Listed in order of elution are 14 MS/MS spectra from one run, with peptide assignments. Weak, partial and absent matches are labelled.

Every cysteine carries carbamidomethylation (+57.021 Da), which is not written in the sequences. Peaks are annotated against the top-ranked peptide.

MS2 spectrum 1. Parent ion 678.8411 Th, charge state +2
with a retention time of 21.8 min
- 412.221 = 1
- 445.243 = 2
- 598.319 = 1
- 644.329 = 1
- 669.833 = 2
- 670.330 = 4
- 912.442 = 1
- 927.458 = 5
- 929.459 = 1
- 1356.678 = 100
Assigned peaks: {"y5+": 445.243, "y8+ +AGA": 644.329, "y11+ +PAD": 927.458, "b6+": 598.319, "b10+": 912.442, "b4-H2O+": 412.221, "p-H2O++": 669.833, "p-NH3++": 670.330, "p+": 1356.678}
Assignment: KEATPADAGAPSGGK
Estimated probability: 0.90
Share of listed intensity explained: 99%; Bonds covered: 4 of 14; Observed mass: 1355.668 Da

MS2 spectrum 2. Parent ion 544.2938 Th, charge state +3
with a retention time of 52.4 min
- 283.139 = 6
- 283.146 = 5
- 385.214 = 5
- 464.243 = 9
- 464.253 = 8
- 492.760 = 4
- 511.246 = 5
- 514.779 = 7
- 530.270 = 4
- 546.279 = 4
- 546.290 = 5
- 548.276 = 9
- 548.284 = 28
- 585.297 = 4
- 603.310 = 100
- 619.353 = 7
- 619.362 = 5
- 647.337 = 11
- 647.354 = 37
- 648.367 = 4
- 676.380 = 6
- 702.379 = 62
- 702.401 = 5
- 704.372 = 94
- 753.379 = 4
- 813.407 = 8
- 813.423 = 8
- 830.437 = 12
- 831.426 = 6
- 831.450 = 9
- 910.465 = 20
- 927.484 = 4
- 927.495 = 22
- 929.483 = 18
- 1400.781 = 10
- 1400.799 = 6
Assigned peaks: {"y4+": 546.290, "y5+ +G": 603.310, "y6+ +V": 702.379, "y7+ +Q": 830.437, "y8+ +P": 927.484, "y8++": 464.253, "y9++ +G": 492.760, "b4+": 548.284, "b5+ +V": 647.354, "b6+ +G": 704.372, "b8+ +PQ": 929.483, "b9++ +V": 514.779, "y5-H2O+": 585.297, "y7-NH3+": 813.407, "y8-NH3+": 910.465, "b4-H2O+": 530.270, "a5+": 619.353, "a6+": 676.380, "internal-GPQ": 283.139}
Assignment: RVEYVGPQVGEELR
Estimated probability: 0.99
Share of listed intensity explained: 77%; Bonds covered: 7 of 13; Observed mass: 1629.860 Da

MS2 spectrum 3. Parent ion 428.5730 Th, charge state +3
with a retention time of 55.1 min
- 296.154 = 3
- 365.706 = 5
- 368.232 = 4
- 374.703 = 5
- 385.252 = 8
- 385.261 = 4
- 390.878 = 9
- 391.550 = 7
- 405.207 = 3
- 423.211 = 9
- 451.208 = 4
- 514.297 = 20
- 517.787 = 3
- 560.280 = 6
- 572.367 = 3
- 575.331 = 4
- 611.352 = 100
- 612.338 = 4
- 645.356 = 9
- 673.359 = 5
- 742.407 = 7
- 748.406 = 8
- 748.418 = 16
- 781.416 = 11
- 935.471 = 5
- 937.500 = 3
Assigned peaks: {"y3+ +LPR": 385.252, "y4+ +E": 514.297, "y5+ +P": 611.352, "y6+ +H": 748.406, "y6++": 374.703, "y9+++ +HVW": 390.878, "b5+": 673.359, "y3-NH3+": 368.232, "y6-H2O++": 365.706, "a5+": 645.356, "internal-HVW": 423.211}
Assignment: LHVWHPELPR
Estimated probability: 0.90
Share of listed intensity explained: 68%; Bonds covered: 5 of 9; Observed mass: 1282.697 Da

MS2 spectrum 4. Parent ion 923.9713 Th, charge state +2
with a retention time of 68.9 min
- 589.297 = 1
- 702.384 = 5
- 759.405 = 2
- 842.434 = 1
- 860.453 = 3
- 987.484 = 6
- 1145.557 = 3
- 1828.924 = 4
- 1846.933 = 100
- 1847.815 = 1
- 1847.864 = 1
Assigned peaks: {"y11+": 987.484, "y13+ +GT": 1145.557, "b6+": 589.297, "b7+ +I": 702.384, "b8+ +G": 759.405, "b9+ +T": 860.453, "b9-H2O+": 842.434, "p+": 1846.933}
Assignment: SPGISFIGTPGDGGTGLSAR
Estimated probability: 0.60
Observed mass: 1845.928 Da

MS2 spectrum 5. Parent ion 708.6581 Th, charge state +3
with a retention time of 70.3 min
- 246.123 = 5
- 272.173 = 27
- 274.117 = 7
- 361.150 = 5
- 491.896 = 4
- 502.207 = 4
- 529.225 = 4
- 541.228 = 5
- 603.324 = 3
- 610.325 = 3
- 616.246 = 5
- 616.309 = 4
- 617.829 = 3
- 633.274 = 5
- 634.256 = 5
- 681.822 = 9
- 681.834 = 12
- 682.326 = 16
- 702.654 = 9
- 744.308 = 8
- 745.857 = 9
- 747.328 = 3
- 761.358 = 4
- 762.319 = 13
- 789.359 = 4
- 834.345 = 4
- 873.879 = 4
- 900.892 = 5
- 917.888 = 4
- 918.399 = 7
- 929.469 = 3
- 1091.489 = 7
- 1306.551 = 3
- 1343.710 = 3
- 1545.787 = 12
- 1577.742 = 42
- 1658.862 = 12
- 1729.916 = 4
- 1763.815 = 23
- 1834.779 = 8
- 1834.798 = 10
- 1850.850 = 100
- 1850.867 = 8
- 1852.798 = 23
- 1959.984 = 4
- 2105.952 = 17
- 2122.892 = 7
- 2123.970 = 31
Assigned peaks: {"y2+ +PR": 272.173, "y11++": 681.822, "y12++ +Q": 745.857, "y13+ +S": 1577.742, "y13++": 789.359, "y14+ +W": 1763.815, "y15+ +S": 1850.850, "b2+ +SW": 274.117, "b3+ +S": 361.150, "b5+ +WS": 634.256, "b6+ +Q": 762.319, "b15+": 1852.798, "b4-H2O+": 529.225, "b5-H2O+": 616.246, "b6-H2O+": 744.308, "b15-H2O+": 1834.779, "b15-H2O++": 917.888, "b15-NH3++": 918.399, "a2+": 246.123, "p-H2O+++": 702.654, "p+": 2123.970}
Assignment: SWSWSQPAFEYRPDDPR
Estimated probability: 0.90
Share of listed intensity explained: 67%; Bonds covered: 6 of 16; Observed mass: 2122.952 Da

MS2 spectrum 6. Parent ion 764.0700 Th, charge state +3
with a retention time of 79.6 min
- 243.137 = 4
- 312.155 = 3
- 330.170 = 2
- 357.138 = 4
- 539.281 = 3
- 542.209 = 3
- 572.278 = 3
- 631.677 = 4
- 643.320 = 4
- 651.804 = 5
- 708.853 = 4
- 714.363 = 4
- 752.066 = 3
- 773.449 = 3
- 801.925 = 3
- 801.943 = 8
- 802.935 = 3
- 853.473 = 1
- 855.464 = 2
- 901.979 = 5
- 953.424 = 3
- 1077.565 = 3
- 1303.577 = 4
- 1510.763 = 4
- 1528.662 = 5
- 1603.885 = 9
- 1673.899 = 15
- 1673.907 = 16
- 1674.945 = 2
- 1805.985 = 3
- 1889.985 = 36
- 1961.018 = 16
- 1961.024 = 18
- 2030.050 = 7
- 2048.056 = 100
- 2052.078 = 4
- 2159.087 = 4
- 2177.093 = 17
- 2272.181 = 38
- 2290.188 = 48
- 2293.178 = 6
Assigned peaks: {"y7+": 853.473, "y9+ +SH": 1077.565, "y9++": 539.281, "y14++": 801.943, "y15+ +A": 1673.907, "y16++ +E": 901.979, "y17+ +S": 1889.985, "y18+ +A": 1961.024, "y19+ +S": 2048.056, "y20+ +E": 2177.093, "b2+ +LE": 243.137, "b3+ +S": 330.170, "y19-H2O+": 2030.050, "y20-H2O+": 2159.087, "b3-H2O+": 312.155, "p+": 2290.188}
Assignment: LESASEAGEILISHETYSLIK
Estimated probability: 0.90
Share of listed intensity explained: 64%; Bonds covered: 9 of 20; Observed mass: 2289.188 Da

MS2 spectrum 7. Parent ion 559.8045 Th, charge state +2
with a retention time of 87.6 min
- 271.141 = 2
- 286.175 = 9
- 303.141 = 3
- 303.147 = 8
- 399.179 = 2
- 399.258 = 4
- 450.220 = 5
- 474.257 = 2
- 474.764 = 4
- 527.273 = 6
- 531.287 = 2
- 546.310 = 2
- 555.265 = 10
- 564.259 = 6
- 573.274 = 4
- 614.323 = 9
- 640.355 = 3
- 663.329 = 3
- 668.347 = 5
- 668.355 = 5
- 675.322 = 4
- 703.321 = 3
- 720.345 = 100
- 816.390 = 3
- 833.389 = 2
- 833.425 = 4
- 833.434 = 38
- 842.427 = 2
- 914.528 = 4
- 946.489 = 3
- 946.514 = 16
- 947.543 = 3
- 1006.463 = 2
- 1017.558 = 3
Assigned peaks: {"y2+ +HF": 303.147, "y3+ +F": 450.220, "y4+ +N": 564.259, "y5+ +V": 663.329, "y6+ +G": 720.345, "y7+ +L": 833.434, "y8+ +L": 946.514, "y9+ +A": 1017.558, "b3+ +TAL": 286.175, "b4+ +L": 399.258, "y6-NH3+": 703.321, "y7-NH3+": 816.390, "internal-GVN": 271.141, "internal-NFH": 399.179}
Assignment: TALLGVNFHF
Estimated probability: 0.99
Share of listed intensity explained: 72%; Bonds covered: 8 of 9; Observed mass: 1117.594 Da

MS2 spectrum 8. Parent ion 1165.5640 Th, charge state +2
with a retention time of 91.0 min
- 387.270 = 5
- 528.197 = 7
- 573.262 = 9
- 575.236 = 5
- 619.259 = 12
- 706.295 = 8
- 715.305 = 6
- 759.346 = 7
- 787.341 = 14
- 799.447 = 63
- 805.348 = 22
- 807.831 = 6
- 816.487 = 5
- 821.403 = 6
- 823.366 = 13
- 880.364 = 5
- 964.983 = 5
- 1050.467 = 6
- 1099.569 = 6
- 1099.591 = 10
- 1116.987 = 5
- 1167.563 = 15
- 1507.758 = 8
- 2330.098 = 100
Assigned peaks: {"y3+ +VLR": 387.270, "y6+ +PEW": 799.447, "y9+ +QAT": 1099.591, "y13+": 1507.758, "b7+": 823.366, "b7-H2O+": 805.348, "p+": 2330.098}
Assignment: DTWSFSVGTSYQATPEWVLR
Estimated probability: 0.60
Observed mass: 2329.113 Da

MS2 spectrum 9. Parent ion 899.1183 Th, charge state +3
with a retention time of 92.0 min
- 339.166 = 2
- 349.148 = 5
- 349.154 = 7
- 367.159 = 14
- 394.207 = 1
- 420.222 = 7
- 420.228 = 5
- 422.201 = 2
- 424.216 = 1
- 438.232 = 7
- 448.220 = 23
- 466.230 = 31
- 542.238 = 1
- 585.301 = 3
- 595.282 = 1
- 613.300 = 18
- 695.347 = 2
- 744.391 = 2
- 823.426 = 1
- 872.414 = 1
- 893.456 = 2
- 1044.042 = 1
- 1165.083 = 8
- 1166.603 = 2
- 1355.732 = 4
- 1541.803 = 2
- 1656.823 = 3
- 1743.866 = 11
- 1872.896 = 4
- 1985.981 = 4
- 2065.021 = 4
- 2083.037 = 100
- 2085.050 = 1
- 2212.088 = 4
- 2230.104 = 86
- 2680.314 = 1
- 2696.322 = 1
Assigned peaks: {"y13+": 1355.732, "y15+ +GE": 1541.803, "y16+ +D": 1656.823, "y17+ +S": 1743.866, "y18+ +E": 1872.896, "y19+ +L": 1985.981, "y20+ +P": 2083.037, "y21+ +F": 2230.104, "y22++ +V": 1165.083, "b4+": 367.159, "b5+ +V": 466.230, "b6+ +F": 613.300, "b8+ +PL": 823.426, "y20-H2O+": 2065.021, "y21-H2O+": 2212.088, "b4-H2O+": 349.148, "b5-H2O+": 448.220, "b6-H2O+": 595.282, "a4+": 339.166, "a5+": 438.232, "a6+": 585.301}
Assignment: (-17.03)-QPGTVFPLESDGEPVHDFASLGLTAK
Estimated probability: 0.90
Share of listed intensity explained: 90%; Bonds covered: 9 of 25; Observed mass: 2694.333 Da

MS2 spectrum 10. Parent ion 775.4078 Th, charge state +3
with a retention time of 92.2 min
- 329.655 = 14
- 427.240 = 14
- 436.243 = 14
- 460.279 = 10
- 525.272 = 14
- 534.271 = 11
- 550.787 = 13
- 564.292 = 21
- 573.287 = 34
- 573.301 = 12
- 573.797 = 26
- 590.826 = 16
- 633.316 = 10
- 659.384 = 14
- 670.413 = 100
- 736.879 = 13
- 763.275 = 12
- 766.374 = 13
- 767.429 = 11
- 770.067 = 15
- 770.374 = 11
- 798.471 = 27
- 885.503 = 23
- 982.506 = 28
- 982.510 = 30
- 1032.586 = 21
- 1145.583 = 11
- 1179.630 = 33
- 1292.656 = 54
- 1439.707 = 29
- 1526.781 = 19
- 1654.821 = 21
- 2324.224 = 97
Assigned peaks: {"y4+": 460.279, "y6+ +PL": 670.413, "y7+ +Q": 798.471, "y8+ +S": 885.503, "y9+ +F": 1032.586, "y10+ +F": 1179.630, "b8+": 767.429, "b10+ +SQ": 982.510, "b11+ +Y": 1145.583, "b11++": 573.287, "b12+ +F": 1292.656, "b13+ +F": 1439.707, "b15+ +SQ": 1654.821, "b11-H2O++": 564.292}
Assignment: AIHGFGLASQYFFSQPLAELK
Estimated probability: 0.90
Share of listed intensity explained: 54%; Bonds covered: 8 of 20; Observed mass: 2323.202 Da

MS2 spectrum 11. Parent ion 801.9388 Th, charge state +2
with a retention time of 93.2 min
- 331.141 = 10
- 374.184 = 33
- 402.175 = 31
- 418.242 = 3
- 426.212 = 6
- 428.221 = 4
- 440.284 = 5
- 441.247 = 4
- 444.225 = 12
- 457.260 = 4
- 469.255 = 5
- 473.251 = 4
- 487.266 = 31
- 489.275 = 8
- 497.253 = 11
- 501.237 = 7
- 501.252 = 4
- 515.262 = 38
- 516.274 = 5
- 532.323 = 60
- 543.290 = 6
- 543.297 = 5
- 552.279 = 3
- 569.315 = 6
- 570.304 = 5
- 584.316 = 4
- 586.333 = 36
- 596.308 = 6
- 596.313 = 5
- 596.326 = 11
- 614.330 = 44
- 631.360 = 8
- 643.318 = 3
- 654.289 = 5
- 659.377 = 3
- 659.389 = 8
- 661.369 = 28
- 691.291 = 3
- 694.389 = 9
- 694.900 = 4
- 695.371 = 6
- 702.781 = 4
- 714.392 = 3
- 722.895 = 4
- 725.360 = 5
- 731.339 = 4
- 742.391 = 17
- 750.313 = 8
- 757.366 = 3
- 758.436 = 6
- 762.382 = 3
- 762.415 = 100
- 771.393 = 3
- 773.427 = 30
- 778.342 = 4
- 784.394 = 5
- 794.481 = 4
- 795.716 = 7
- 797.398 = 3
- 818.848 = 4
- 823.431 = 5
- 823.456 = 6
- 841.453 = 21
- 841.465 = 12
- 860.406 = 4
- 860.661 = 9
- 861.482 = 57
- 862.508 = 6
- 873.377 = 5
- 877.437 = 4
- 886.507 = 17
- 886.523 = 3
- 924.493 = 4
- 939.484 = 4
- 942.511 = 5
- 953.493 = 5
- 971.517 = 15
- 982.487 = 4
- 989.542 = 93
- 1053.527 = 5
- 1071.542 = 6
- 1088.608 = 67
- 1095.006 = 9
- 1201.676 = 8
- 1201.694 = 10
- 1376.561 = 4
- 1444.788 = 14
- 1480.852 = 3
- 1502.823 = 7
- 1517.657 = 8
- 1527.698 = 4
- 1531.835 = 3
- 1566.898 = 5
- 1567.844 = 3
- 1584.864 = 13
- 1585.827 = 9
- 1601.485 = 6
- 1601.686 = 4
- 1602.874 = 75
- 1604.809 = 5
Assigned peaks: {"y4+": 532.323, "y5+ +E": 661.369, "y6+ +T": 762.415, "y7+ +V": 861.482, "y8+ +Q": 989.542, "y9+ +V": 1088.608, "y10+ +L": 1201.694, "y11++ +W": 694.389, "y12+ +G": 1444.788, "y12++": 722.895, "y13+ +S": 1531.835, "b4+": 402.175, "b5+ +L": 515.262, "b6+ +V": 614.330, "b7+ +Q": 742.391, "b8+ +V": 841.453, "b9+ +T": 942.511, "b10+ +E": 1071.542, "y3-NH3+": 418.242, "y8-H2O+": 971.517, "y12-NH3++": 714.392, "b5-H2O+": 497.253, "b6-H2O+": 596.313, "b7-NH3+": 725.360, "b8-H2O+": 823.456, "b9-H2O+": 924.493, "b10-H2O+": 1053.527, "a4+": 374.184, "a5+": 487.266, "a6+": 586.333, "internal-SGW": 331.141, "internal-LVQV": 440.284, "internal-SGWL": 444.225}
Assignment: ASGWLVQVTEPLFR
Estimated probability: 0.99
Share of listed intensity explained: 63%; Bonds covered: 10 of 13; Observed mass: 1601.863 Da

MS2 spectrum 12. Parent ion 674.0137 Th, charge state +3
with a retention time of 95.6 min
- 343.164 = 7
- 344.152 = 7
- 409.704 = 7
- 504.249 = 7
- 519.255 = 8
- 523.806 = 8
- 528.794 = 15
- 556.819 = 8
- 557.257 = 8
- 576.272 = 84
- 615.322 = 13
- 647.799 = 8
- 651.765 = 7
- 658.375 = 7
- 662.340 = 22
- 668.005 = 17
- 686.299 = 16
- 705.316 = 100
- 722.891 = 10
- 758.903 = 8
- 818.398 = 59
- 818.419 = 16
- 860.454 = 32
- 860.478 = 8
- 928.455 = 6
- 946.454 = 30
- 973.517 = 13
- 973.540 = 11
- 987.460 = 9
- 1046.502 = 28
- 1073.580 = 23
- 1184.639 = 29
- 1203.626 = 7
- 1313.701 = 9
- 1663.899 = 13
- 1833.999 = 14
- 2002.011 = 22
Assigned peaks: {"y4+": 519.255, "y5+ +G": 576.272, "y6+ +E": 705.316, "y7+ +L": 818.398, "y7++": 409.704, "y8+ +Q": 946.454, "y13++": 758.903, "y16+ +GLF": 1833.999, "b5+": 504.249, "b8+ +KDL": 860.454, "b9+ +L": 973.540, "b12++ +TQL": 658.375, "b13++ +E": 722.891, "y6-H2O++": 344.152, "y8-H2O+": 928.455, "b6-NH3+": 615.322, "b10-H2O++": 528.794, "b11-H2O+": 1184.639, "p-H2O+++": 668.005}
Assignment: ADGLFKDLLTQLEGTENR
Estimated probability: 0.90
Share of listed intensity explained: 67%; Bonds covered: 9 of 17; Observed mass: 2019.019 Da

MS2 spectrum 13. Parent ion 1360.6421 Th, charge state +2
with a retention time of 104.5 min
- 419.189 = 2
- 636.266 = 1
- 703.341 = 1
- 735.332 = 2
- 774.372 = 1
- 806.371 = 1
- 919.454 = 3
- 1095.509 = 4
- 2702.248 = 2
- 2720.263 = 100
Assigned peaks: {"y3+ +DER": 419.189, "y6+ +NAV": 703.341, "y7+ +A": 774.372, "y10+ +SSF": 1095.509, "b6+": 636.266, "b7+ +V": 735.332, "b8+ +A": 806.371, "b9+ +I": 919.454, "p+": 2720.263}
Assignment: STNDFAVAINMFSGAVSSFANAVDER
Estimated probability: 0.90
Share of listed intensity explained: 98%; Bonds covered: 8 of 25; Observed mass: 2719.270 Da

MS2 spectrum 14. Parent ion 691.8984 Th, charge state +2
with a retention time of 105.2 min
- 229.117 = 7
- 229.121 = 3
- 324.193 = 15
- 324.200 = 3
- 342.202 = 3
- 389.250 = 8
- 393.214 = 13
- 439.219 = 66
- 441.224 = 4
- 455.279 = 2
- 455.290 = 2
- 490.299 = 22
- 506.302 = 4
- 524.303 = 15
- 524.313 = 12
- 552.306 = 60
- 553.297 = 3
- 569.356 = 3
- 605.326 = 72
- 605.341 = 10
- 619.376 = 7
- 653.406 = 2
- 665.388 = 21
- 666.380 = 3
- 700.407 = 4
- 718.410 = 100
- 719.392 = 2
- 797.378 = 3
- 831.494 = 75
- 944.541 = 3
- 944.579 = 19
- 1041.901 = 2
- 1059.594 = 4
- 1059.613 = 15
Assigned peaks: {"y3+ +ITR": 389.250, "y4+ +T": 490.299, "y5+ +D": 605.326, "y6+ +L": 718.410, "y7+ +L": 831.494, "y8+ +L": 944.579, "y9+ +D": 1059.613, "b3+ +(-17.03)-QVL": 324.193, "b4+ +D": 439.219, "b5+ +L": 552.306, "b6+ +L": 665.388, "y6-H2O+": 700.407, "internal-LD": 229.117, "internal-LDL": 342.202, "internal-LDLL": 455.290}
Assignment: (-17.03)-QVLDLLLDTITR
Estimated probability: 0.99
Share of listed intensity explained: 84%; Bonds covered: 7 of 11; Observed mass: 1381.782 Da

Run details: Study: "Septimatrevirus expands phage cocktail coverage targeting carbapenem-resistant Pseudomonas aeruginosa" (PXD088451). Digest: trypsin. Measurements were performed with timsTOF HT as the instrument.